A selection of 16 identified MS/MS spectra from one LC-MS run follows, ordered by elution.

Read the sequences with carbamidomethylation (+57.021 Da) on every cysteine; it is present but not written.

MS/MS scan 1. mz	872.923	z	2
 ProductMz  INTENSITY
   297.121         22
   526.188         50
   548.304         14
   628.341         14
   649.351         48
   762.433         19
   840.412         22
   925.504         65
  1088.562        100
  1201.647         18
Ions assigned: 548.304 is y5 | 649.351 is y6 +T | 762.433 is y7 +I | 925.504 is y8 +Y | 1088.562 is y9 +Y | 1201.647 is y10 +I | 297.121 is b3-H2O | 526.188 is b5-H2O
Proposed sequence: EGQNDIYYITGESKK, high
Formula: C76H117N19O28

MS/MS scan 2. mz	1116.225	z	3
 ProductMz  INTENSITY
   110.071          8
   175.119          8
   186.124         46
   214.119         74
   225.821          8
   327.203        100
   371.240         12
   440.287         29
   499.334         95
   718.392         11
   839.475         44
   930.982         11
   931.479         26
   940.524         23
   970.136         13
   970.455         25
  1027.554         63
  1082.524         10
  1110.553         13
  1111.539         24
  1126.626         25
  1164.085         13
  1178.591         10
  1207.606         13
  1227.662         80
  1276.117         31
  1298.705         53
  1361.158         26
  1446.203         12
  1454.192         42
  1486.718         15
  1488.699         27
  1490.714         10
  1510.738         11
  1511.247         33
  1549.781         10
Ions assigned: 175.119 is y1 +R | 371.240 is y3 +PV | 186.124 is y3^2 | 499.334 is y4 +K | 839.475 is y8 | 940.524 is y9 +T | 1027.554 is y10 +S | 1126.626 is y11 +V | 1227.662 is y12 +T | 1298.705 is y13 +A | 718.392 is y14^2 +H | 930.982 is y18^2 | 1361.158 is y26^2 | 1454.192 is y27^2 +W | 1510.738 is y28^2 +I | 214.119 is b2 +NV | 327.203 is b3 +I | 440.287 is b4 +I | 1486.718 is b13 | 1488.699 is b28^2 | 1111.539 is y21-NH3^2 | 1110.553 is parent-NH3^3 | 110.071 is imm. H | 1511.247 is y28^2 M+1
Proposed sequence: NVIIWGNHSSSQYPDVNHATVSTPAGDKPVR, very high
Formula: C146H224N44O47
Protein match: Malate dehydrogenase (A0A3Q7I7B3)

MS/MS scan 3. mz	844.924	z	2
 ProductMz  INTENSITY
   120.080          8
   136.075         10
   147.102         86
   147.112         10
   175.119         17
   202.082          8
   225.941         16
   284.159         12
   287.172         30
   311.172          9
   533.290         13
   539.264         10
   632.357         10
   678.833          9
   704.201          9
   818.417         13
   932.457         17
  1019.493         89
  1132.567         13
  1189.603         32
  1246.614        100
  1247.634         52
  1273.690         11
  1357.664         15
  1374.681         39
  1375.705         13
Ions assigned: 175.119 is y1 +R | 533.290 is y4 +INM | 632.357 is y5 +V | 818.417 is y7 +GE | 932.457 is y8 +N | 1019.493 is y9 +S | 1132.567 is y10 +I | 1189.603 is y11 +G | 1246.614 is y12 +G | 1374.681 is y13 +Q | 202.082 is b3 +SGG | 1357.664 is y13-NH3 | 678.833 is y13-H2O^2 | 539.264 is b7-H2O
Proposed sequence: SGGIQGGISNGEVINMR, very high
Formula: C68H117N23O25S

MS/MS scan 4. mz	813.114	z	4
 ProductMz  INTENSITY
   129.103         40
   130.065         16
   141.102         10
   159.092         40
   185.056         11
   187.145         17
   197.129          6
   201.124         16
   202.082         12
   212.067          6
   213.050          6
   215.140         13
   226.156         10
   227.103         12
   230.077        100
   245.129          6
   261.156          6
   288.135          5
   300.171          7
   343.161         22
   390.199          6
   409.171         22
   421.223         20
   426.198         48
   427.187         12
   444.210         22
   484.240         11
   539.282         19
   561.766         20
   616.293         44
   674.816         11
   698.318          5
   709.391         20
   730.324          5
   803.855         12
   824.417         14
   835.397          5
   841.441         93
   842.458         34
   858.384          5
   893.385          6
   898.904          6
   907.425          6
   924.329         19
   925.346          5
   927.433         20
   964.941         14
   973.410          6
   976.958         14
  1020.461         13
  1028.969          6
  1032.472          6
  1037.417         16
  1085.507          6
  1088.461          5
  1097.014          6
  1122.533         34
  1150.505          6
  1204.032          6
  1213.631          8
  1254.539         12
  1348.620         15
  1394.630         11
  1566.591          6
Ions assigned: 261.156 is y2 +KN | 390.199 is y3 +E | 616.293 is y5 +PE | 841.441 is y7 +PK | 421.223 is y7^2 | 1085.507 is y9 +ED | 907.425 is y16^2 | 964.941 is y17^2 +D | 1028.969 is y18^2 +Q | 230.077 is b2 +DN | 343.161 is b3 +L | 444.210 is b4 +T | 824.417 is y7-NH3 | 898.904 is y16-NH3^2 | 1020.461 is y18-NH3^2 | 212.067 is b2-H2O | 213.050 is b2-NH3 | 426.198 is b4-H2O | 427.187 is b4-NH3 | 539.282 is b5-H2O | 202.082 is a2 | 187.145 is int(LT-CO) | 197.129 is int(LT-H2O) | 215.140 is int(LT) | 226.156 is int(PK) | 227.103 is int(PE) | 288.135 is int(WT) | 300.171 is int(LW) | 484.240 is int(KPEE) | 709.391 is int(PKPEEK) | 159.092 is imm. W
Proposed sequence: DNLTLWTSDM[Oxidation]QDDGADEIKEDPKPEEKN, high
Formula: C135H209N35O56S
Protein match: 14-3-3 protein 3 (TFT3, P93209)

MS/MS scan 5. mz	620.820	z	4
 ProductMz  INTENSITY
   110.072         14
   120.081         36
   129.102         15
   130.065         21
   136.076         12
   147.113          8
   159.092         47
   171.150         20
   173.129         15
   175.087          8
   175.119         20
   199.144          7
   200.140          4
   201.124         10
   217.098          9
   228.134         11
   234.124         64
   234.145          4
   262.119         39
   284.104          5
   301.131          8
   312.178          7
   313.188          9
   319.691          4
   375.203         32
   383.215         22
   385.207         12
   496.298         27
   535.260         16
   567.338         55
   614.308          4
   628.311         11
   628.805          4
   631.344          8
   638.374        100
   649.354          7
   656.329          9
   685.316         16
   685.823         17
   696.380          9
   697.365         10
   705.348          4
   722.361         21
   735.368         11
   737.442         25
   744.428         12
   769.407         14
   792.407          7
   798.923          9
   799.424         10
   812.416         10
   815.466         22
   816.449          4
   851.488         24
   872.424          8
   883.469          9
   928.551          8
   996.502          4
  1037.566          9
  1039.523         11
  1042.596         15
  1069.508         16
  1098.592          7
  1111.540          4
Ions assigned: 175.119 is y1 +R | 312.178 is y2 +H | 383.215 is y3 +A | 496.298 is y4 +I | 567.338 is y5 +A | 638.374 is y6 +A | 319.691 is y6^2 | 737.442 is y7 +V | 851.488 is y8 +N | 1037.566 is y9 +W | 262.119 is b2 +NF | 375.203 is b3 +L | 722.361 is b13^2 | 872.424 is b15^2 +WN | 996.502 is y18-NH3^2 | 234.124 is a2 | 200.140 is int(QV-CO) | 228.134 is int(QV) | 301.131 is int(WN) | 656.329 is int(PGHHQV) | 110.072 is imm. H | 120.081 is imm. F | 159.092 is imm. W
Proposed sequence: NFLPGHHQVINGEWNVAAIAHR, very high
Formula: C112H166N36O29
Protein match: Formate dehydrogenase, mitochondrial (fdh, Q5NE18)
Probably co-isolated: VVNLAIQELGGK/2 at m/z 620.87, with 147.113 is y1 | 199.144 is b2 | 313.188 is b3 | 631.344 is y6 | 744.428 is y7 | 815.466 is y8 | 928.551 is y9 | 1042.596 is y10

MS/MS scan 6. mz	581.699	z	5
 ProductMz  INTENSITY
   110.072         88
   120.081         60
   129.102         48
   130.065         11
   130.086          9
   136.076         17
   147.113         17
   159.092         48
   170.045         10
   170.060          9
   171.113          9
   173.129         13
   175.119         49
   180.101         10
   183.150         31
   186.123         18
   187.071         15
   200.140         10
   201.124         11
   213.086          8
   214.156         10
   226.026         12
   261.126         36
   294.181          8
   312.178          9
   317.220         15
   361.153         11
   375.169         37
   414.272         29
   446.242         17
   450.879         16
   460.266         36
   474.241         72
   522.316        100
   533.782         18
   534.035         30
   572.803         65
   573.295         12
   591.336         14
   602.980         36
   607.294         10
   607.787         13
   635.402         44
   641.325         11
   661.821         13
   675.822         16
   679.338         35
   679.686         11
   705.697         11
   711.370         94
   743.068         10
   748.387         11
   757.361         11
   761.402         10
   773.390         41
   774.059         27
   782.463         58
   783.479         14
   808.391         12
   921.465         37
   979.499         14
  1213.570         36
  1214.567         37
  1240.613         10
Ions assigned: 175.119 is y1 +R | 312.178 is y2 +H | 522.316 is y4 +PI | 635.402 is y5 +L | 782.463 is y6 +F | 460.266 is y7^2 +H | 761.402 is y13^2 | 602.980 is y15^3 +ER | 641.325 is y16^3 +D | 711.370 is y18^3 +PI | 261.126 is b2 +IM[Oxidation] | 375.169 is b3 +N | 474.241 is b4 +V | 773.390 is b7 +IGE | 757.361 is b20^3 | 1240.613 is b22^2 +LP | 446.242 is a4 | 171.113 is int(IG) | 187.071 is int(GE) | 361.153 is int(M[Oxidation]NV) | 110.072 is imm. H | 120.081 is imm. F
Proposed sequence: IM[Oxidation]NVIGEPIDERGDITTDHFLPIHR, very high
Formula: C127H202N36O40S
Protein match: ATP synthase subunit beta (LOC101261919, A0A3Q7GD18)

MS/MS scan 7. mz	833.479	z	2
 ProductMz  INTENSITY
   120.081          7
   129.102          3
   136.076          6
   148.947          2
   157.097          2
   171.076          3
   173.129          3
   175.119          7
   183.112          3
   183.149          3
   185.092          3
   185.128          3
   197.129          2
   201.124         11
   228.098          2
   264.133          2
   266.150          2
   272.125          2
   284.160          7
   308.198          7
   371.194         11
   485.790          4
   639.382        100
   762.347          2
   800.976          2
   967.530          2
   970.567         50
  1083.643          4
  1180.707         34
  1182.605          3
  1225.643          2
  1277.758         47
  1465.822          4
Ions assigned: 175.119 is y1 +R | 970.567 is y9 | 485.790 is y9^2 | 1083.643 is y10 +L | 1180.707 is y11 +P | 1277.758 is y12 +P | 639.382 is y12^2 | 201.124 is b2 +VT | 183.112 is b2-H2O | 284.160 is b3-H2O | 371.194 is b4-H2O | 173.129 is a2 | 157.097 is int(SP-CO) | 185.092 is int(SP) | 308.198 is int(PPL)
Proposed sequence: VTTSPPLPANLLTSVR, high
Formula: C74H128N20O23
Protein match: Phospholipase A-2-activating protein (LOC101264260, A0A3Q7FDJ7)

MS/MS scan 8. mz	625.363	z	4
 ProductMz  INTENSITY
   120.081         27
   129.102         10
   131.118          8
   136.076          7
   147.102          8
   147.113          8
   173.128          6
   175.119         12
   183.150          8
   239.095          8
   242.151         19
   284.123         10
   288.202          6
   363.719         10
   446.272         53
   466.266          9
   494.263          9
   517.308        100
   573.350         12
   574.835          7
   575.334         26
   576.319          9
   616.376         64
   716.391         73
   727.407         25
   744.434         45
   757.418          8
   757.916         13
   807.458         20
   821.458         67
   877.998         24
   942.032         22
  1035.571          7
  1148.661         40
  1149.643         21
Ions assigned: 175.119 is y1 +R | 288.202 is y2 +L | 446.272 is y4 +SA | 517.308 is y5 +A | 616.376 is y6 +V | 744.434 is y7 +Q | 573.350 is b5 | 1035.571 is b9 | 1148.661 is b10 +L | 574.835 is b10^2 | 716.391 is b13^2 +PEG | 821.458 is b15^2 +PI | 877.998 is b16^2 +L | 942.032 is b17^2 +Q | 727.407 is y7-NH3 | 363.719 is y7-H2O^2 | 242.151 is int(LQ) | 284.123 is int(PEG) | 494.263 is int(PEGPI)
Proposed sequence: KPPHIPEVHLPEGPILQVASALR, very high
Formula: C115H188N32O30
Protein match: Reticulon-like protein (LOC101262660, A0A3Q7EM48)

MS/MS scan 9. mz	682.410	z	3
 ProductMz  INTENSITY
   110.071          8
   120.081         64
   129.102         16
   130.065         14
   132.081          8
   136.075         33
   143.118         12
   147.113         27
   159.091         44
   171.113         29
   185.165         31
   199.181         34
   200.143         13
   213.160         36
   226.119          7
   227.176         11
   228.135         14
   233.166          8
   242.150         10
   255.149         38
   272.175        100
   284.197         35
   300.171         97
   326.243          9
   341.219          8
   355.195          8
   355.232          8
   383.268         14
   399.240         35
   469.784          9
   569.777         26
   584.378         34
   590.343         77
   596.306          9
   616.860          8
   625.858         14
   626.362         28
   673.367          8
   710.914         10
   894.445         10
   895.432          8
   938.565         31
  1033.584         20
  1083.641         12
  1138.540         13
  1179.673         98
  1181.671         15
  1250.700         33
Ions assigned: 147.113 is y1 +K | 584.378 is y5 | 938.565 is y8 +PEK | 469.784 is y8^2 | 1179.673 is y11 +PGS | 590.343 is y11^2 | 1250.700 is y12 +A | 625.858 is y12^2 | 710.914 is y14^2 +GI | 300.171 is b2 +WL | 399.240 is b3 +V | 129.102 is y1-H2O | 616.860 is y12-H2O^2 | 272.175 is a2 | 143.118 is int(IG-CO) | 171.113 is int(IG) | 185.165 is int(LV-CO) | 199.181 is int(LI-CO) | 213.160 is int(LV) | 226.119 is int(PQ) | 227.176 is int(LI) | 242.150 is int(QL) | 284.197 is int(LIG) | 326.243 is int(LVL) | 341.219 is int(QLV) | 355.195 is int(PEK) | 355.232 is int(IGIA) | 383.268 is int(VLIG) | 596.306 is int(PGSPEK) | 159.091 is imm. W
Proposed sequence: WLVLIGIAPGSPEKPQLVK, high
Formula: C98H161N23O24
Protein match: Clathrin heavy chain (A0A3Q7GJG3)

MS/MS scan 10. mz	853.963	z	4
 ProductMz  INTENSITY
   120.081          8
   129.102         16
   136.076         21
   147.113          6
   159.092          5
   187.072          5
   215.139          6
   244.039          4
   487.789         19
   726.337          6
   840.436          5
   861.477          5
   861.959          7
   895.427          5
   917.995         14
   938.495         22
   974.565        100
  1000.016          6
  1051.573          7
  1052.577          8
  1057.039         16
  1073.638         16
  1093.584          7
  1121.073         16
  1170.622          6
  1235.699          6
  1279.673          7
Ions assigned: 147.113 is y1 +K | 974.565 is y9 | 487.789 is y9^2 | 1073.638 is y10 +V | 726.337 is b7 | 938.495 is b9 +LV | 1051.573 is b10 +I | 1235.699 is b12 +LA | 917.995 is b18^2 | 1057.039 is b20^2 +YD | 1121.073 is b21^2 +Q | 1170.622 is b22^2 +V | 129.102 is y1-H2O | 120.081 is imm. F | 136.076 is imm. Y | 1052.577 is b10 M+1
Proposed sequence: KPAEDGQLVILAAGDKDLYDQVVPAFDVLGKK, high
Formula: C155H250N38O48

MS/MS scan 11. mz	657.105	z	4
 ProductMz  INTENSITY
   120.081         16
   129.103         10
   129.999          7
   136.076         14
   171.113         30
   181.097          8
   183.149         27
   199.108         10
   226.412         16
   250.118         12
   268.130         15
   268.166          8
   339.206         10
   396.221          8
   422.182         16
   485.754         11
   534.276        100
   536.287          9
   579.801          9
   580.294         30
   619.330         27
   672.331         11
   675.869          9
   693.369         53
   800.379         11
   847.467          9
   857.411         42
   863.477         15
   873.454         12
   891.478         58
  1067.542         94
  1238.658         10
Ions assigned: 422.182 is y3 +SCR | 672.331 is y5 +HI | 800.379 is y6 +Q | 857.411 is y7 +G | 485.754 is y8^2 +I | 1067.542 is y9 +P | 534.276 is y9^2 | 619.330 is y11^2 +GL | 675.869 is y12^2 +L | 580.294 is b4 | 693.369 is b5 +L | 891.478 is b7 +PT | 873.454 is b7-H2O | 536.287 is b9-H2O^2 | 579.801 is b10-H2O^2 | 863.477 is a7 | 171.113 is int(LG) | 181.097 is int(PT-H2O) | 199.108 is int(PT) | 268.166 is int(GLP) | 120.081 is imm. F
Proposed sequence: FRFELPTPTSVLGLPIGQHISCR, very high
Formula: C119H189N33O32S
Protein match: NADH-cytochrome b5 reductase (LOC101262269, A0A3Q7IM46)

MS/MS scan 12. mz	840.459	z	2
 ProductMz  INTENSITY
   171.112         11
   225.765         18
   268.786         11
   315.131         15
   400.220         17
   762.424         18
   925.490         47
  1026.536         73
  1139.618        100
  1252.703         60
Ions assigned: 762.424 is y7 | 925.490 is y8 +Y | 1026.536 is y9 +T | 1139.618 is y10 +L | 1252.703 is y11 +I | 315.131 is b4
Proposed sequence: AGADIILTYFALQAGR, high
Formula: C77H122N20O22
Protein match: Delta-aminolevulinic acid dehydratase (A0A3Q7ILF6)

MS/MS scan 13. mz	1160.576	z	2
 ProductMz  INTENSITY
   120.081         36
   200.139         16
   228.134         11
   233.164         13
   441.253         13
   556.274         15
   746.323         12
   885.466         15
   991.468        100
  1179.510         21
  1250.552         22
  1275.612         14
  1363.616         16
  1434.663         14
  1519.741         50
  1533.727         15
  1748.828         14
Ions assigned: 746.323 is y5 | 1179.510 is y10 | 1250.552 is y11 +A | 1363.616 is y12 +I | 1434.663 is y13 +A | 1533.727 is y14 +V | 1748.828 is y17 +SGA | 228.134 is b2 +NI | 885.466 is b9 | 200.139 is a2 | 120.081 is imm. F
Proposed sequence: NILETSGAVAIAGAAAYCEFYK at M+1, high
Formula: C104H159N25O33S

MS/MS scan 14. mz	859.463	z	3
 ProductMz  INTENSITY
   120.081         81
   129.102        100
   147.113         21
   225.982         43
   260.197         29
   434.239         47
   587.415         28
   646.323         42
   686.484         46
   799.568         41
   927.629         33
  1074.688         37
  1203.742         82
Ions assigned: 147.113 is y1 +K | 260.197 is y2 +I | 587.415 is y5 +LTI | 686.484 is y6 +V | 799.568 is y7 +L | 927.629 is y8 +Q | 1074.688 is y9 +F | 1203.742 is y10 +E | 434.239 is b4 | 646.323 is b6 +PD | 129.102 is y1-H2O | 120.081 is imm. F
Proposed sequence: TGKFPDPNSTDNVEFQLVLTIIK, high
Formula: C117H186N28O37
Protein match: Adenosylhomocysteinase (LOC101259420, A0A3Q7JD93)

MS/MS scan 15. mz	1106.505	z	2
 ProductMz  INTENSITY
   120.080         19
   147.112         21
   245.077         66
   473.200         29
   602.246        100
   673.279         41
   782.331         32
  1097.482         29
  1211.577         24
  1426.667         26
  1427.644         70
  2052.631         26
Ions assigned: 147.112 is y1 +K | 782.331 is y6 | 1097.482 is y9 +DSL | 473.200 is b4 | 602.246 is b5 +E | 673.279 is b6 +A | 245.077 is int(DE) | 120.080 is imm. F
Proposed sequence: [Gln->pyro-Glu]-QVFDEAISELDSLNEDNYK, high
Formula: C96H142N22O38
Protein match: 14-3-3 protein 8 (TFT8, P93213)

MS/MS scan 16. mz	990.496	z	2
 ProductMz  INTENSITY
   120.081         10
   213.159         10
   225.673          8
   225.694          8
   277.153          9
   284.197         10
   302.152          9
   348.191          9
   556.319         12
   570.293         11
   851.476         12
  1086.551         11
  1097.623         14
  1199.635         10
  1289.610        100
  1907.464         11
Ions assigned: 556.319 is y5 | 1289.610 is y11 | 277.153 is b2 +LY | 348.191 is b3 +A | 213.159 is int(VL) | 302.152 is int(AMV) | 120.081 is imm. F
Proposed sequence: LYAMVLPGFWMDVGQPR, high
Formula: C93H138N22O22S2

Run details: Biological source: Solanum lycopersicum. Conditions of this sample: strain: Micro-Tom; material: stamens from 10 mm floral buds. The digesting enzyme was trypsin. Acquired on Q Exactive.